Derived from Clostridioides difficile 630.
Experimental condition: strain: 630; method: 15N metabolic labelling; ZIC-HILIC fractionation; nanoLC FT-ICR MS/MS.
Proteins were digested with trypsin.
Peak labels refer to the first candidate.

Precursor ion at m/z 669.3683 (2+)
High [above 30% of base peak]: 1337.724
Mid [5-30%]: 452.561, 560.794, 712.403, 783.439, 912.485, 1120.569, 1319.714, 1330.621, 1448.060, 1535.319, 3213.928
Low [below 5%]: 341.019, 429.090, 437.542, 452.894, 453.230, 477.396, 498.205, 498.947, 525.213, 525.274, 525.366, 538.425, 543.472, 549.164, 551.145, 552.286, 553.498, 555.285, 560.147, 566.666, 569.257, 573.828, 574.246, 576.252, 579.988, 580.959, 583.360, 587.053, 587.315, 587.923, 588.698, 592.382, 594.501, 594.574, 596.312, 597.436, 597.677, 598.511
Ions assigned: 583.360 = b5 | 712.403 = b6 +E | 783.439 = b7 +A | 912.485 = b8 +E | 525.274 = b9++ +H | 1120.569 = b10 +A | 560.794 = b10++ | 596.312 = b11++ +A | 1337.724 = precursor
Candidate: RIALEEAEHAAK [99%]
Modified residues: none | Theoretical neutral mass: 1336.7099 Da | Error: +9.1 ppm | Share of listed intensity explained: 56% | Bonds covered: 7 of 11 | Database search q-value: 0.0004 | Organism: Clostridioides difficile | Observed mass: 1336.722 Da